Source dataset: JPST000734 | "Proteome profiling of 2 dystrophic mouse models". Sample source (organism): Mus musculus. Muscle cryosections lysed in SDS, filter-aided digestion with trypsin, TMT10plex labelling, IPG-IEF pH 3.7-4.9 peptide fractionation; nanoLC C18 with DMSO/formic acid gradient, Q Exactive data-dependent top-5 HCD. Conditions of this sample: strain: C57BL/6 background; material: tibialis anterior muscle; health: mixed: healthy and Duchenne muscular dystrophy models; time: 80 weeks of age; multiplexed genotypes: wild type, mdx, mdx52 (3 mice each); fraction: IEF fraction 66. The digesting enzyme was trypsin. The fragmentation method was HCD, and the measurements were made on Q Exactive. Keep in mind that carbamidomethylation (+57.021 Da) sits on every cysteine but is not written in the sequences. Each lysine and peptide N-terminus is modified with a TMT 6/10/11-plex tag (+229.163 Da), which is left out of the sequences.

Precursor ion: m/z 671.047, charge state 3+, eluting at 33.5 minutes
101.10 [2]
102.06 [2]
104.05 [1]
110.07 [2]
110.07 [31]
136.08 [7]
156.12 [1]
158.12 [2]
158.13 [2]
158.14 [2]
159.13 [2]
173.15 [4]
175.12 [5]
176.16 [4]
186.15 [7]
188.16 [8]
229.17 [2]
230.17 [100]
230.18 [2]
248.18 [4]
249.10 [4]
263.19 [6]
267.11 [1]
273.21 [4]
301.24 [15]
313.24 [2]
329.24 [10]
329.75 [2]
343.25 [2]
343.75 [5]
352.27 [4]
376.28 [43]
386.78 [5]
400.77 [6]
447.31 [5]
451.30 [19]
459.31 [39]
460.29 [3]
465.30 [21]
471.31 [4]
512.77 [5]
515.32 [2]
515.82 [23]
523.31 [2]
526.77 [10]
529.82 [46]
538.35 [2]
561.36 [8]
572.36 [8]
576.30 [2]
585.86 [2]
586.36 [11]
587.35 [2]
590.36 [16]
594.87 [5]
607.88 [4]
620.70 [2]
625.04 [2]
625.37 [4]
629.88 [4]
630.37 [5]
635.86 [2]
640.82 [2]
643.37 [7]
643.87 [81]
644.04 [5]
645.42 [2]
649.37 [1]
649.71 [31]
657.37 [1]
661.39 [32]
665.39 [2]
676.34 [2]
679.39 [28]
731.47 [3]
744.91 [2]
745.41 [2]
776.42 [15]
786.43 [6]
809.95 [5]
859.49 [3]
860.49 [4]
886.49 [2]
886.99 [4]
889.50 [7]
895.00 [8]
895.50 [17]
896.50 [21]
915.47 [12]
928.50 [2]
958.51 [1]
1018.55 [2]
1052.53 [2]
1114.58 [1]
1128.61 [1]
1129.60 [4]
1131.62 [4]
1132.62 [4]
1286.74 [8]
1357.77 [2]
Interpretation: VKNEELDAMM[+15.9949]K
Match confidence: fairly high, 95%
Alternative assignments: none found
Calculated monoisotopic mass: 2010.1098 Da; Share of listed intensity explained: 59%; Bond coverage: 10 of 10; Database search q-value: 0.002
Assigned peaks:
- y1 +K, 376.28
- y2 +M[+15.9949], 523.31
- b1 +V, 329.24
- b2++ +K, 343.75
- b3++ +N, 400.77
- b4++ +E, 465.30
- b5++ +E, 529.82
- b6++ +L, 586.36
- b7 +D, 1286.74
- b7++, 643.87
- b8 +A, 1357.77
- b8++, 679.39
- b9++ +M, 744.91
- y2-CH4SO, 459.31
- y3-CH4SO, 590.36
- y4-CH4SO, 661.39
- y5-CH4SO, 776.42
- y6-CH4SO, 889.50
- y7-CH4SO, 1018.55
- a1, 301.24
- p-CH4SO+++, 649.71
- Imm-E, 102.06
- Imm-M, 104.05
- cleaved tag, 230.17
- b9++ M+1, 745.41